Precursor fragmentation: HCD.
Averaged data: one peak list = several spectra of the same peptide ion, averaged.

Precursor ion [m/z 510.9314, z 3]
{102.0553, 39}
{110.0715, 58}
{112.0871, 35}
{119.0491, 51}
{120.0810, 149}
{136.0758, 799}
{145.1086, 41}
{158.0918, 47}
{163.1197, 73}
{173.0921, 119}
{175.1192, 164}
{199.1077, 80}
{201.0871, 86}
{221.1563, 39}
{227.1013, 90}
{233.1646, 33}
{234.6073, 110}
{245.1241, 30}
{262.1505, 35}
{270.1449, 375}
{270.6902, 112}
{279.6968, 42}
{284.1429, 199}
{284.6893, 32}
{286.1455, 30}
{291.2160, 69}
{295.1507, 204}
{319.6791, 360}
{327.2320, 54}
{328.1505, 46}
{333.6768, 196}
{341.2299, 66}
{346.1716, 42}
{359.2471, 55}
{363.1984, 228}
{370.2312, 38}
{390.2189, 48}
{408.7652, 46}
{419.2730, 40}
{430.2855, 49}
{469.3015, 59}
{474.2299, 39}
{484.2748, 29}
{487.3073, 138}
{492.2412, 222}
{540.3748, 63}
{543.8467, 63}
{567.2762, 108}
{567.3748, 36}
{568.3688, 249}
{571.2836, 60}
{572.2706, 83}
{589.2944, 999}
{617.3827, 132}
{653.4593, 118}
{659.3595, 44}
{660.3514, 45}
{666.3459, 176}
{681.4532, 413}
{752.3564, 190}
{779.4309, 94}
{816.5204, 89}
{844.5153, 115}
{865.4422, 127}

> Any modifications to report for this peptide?
Yep: an iTRAQ 4-plex tag on the N-terminus and phosphorylation on S1.

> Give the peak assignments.
y1	175.1192
y2	262.1505
y3	363.1984
y4	492.2412
y5	589.2944
y5^2	295.1507
y6	752.3564
y7	865.4422
b2^2	234.6073
b3	567.2762
b3^2	284.1429
b4	666.3459
b4^2	333.6768
b5	779.4309
b5^2	390.2189
y1-NH3	158.0918
y2-NH3	245.1241
y3-NH3	346.1716
y4-H2O	474.2299
y5-H2O	571.2836
y5-NH3	572.2706
y5-H2O^2	286.1455
b2-H3PO4	370.2312
b3-H3PO4	469.3015
b4-H3PO4	568.3688
b4-H3PO4^2	284.6893
b5-H3PO4	681.4532
b5-H3PO4^2	341.2299
b6-H3PO4	844.5153
PE-CO internal	199.1077
PE internal	227.1013
PET internal	328.1505
imm(E)	102.0553
imm(R-NH3)	112.0871
imm(Y)	136.0758
tag ion	145.1086

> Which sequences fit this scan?
[iTRAQ4plex]-S[Phospho]RVVLYPETSR (prob. 99%)

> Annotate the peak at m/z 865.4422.
The ion at m/z 865.4422 is y7, corresponding to the last 7 residues (LYPETSR), charge 1+.

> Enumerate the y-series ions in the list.
y1, y2, y3, y4, y5, y6 and y7.

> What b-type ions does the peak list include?
b2, b3, b4 and b5.

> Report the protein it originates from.
Torsin-4A (Tor4a, Q8BH02), residues 92 to 102.